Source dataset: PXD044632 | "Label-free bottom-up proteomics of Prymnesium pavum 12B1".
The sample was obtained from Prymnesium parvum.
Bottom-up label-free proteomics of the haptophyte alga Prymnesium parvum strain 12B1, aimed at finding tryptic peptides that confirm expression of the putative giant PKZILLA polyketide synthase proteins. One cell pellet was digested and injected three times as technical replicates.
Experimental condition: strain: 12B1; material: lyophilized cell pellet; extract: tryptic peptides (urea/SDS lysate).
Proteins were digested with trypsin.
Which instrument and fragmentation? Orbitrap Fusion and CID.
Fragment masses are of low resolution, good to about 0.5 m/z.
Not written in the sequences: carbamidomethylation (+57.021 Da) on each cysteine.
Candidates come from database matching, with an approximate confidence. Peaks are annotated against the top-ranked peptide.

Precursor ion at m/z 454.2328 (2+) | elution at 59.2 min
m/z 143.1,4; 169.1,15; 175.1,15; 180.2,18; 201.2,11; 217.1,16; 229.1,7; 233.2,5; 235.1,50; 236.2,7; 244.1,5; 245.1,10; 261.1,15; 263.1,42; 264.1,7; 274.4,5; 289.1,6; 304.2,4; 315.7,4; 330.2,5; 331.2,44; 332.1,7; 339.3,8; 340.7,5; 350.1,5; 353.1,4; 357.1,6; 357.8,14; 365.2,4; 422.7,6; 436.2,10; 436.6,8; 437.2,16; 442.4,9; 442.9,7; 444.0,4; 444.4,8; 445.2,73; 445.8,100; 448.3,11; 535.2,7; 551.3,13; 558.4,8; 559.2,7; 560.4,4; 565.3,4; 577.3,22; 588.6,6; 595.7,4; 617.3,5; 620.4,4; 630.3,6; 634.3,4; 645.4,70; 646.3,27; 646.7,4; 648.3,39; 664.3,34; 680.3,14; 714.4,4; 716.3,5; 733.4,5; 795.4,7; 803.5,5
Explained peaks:
* 175.1 = y1
* 331.2 = y3
* 444.4 = y4
* 558.4 = y5
* 645.4 = y6
* 263.1 = b2
* 350.1 = b3
* 577.3 = b5
* 634.3 = b6
* 733.4 = b7
* 245.1 = b2-H2O
* 617.3 = b6-NH3
* 716.3 = b7-NH3
* 235.1 = a2
* 436.2 = a4
* 445.2 = p-H2O++
* 646.3 = y6 iso1
Potential peptides:
1. DFSNIGVR (99%)
Mods: none; Chemical formula: C39H62N12O13; Theoretical neutral mass: 906.4559 Da; Intensity explained: 44%; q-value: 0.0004; Taxon: Prymnesium parvum; Observed mass: 906.451 Da; Order not fixed by the main ion series: D1-F2